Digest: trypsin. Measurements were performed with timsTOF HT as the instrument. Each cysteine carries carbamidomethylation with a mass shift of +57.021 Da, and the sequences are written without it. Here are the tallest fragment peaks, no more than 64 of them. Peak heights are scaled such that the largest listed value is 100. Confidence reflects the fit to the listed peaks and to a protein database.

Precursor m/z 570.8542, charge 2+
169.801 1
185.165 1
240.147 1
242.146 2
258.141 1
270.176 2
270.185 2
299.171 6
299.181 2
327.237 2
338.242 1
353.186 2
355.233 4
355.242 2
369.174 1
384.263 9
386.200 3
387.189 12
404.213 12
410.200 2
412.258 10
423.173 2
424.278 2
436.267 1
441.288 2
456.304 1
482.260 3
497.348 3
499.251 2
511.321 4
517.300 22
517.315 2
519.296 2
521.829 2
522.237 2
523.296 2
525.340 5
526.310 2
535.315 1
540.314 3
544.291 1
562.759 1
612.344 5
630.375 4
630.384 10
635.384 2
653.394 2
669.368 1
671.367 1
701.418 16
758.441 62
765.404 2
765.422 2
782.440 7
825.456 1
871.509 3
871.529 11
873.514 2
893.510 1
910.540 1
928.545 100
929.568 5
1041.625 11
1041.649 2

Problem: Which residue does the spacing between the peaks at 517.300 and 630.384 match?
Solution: With a residue mass of 113.084, leucine or isoleucine (L/I) matches the gap of 113.084.

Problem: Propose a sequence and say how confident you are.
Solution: {"VIGIGAIIQEK": "99%"}

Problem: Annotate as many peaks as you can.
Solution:
a2	185.17
y2-H2O	258.14
b3	270.19
internal GIGA	299.17
internal IIQ	355.23
y3-H2O	386.20
y3-NH3	387.19
y3	404.21
y8²⁺	436.27
b6	511.32
y4	517.30
y5	630.38
y6	701.42
y7	758.44
y8	871.53
y9-H2O	910.54
y9	928.55
y10	1041.63

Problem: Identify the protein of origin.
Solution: Tail-specific protease (D1632_02190, A0A3M7LF46), residues 268 to 278 (not unique: other genes encoding it, 1).

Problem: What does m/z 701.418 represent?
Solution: What appears at m/z 701.418 is y6, namely the last 6 residues (AIIQEK), charge 1+.

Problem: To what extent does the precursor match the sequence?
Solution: Calculation gives m/z 570.8530, hence an error of +2.1 ppm.

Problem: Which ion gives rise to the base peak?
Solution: m/z 928.545, ion y9, the last 9 residues (GIGAIIQEK), charge 1+.